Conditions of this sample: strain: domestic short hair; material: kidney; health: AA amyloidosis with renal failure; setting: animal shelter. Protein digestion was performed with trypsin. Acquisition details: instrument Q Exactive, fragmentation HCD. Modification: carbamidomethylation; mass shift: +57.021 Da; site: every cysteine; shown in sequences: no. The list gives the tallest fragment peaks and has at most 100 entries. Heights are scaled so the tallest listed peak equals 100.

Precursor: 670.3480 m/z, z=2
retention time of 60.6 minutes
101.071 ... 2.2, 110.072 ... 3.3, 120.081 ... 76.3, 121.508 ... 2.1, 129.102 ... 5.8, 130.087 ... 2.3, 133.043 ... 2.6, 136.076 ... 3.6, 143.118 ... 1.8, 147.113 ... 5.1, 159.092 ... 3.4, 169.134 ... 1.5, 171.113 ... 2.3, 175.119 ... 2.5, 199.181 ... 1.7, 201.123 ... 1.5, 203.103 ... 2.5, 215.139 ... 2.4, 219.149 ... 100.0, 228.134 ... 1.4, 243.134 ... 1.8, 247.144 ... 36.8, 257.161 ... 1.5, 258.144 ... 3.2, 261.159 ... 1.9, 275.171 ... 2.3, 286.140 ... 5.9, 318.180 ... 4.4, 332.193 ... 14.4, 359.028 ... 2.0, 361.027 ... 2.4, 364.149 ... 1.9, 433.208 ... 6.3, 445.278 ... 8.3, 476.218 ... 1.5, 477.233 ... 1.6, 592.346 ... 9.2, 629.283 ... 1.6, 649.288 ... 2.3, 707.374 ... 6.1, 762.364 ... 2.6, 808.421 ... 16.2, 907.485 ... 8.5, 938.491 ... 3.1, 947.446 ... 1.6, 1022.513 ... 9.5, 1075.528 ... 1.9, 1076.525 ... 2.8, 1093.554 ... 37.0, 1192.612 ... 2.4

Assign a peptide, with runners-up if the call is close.
* FVADVTDFLGQK: confident, 99%

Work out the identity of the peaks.
ion	m/z
imm. Q	101.071
imm. F	120.081
y1-H2O	129.102
y1-NH3	130.087
internal VA-CO	143.118
y1	147.113
internal VA	171.113
internal VT	201.123
a2	219.149
b2	247.144
y2-H2O	257.161
y2-NH3	258.144
internal FL	261.159
y2	275.171
internal VAD	286.140
b3	318.180
y3	332.193
internal TDF	364.149
b4	433.208
y4	445.278
internal TDFL	477.233
y5	592.346
y6	707.374
y7	808.421
y8	907.485
y9	1022.513
y10-NH3	1076.525
y10	1093.554
y11	1192.612

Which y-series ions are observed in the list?
y1, y2, y3, y4, y5, y6, y7, y8, y9, y10 and y11.

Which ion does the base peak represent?
Identity of m/z 219.149: a2 - the first 2 residues (FV), charge 1+, minus CO.

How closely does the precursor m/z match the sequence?
The theoretical value, m/z 670.3483, yields a relative error of -0.4 ppm.

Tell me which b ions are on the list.
b2, b3 and b4.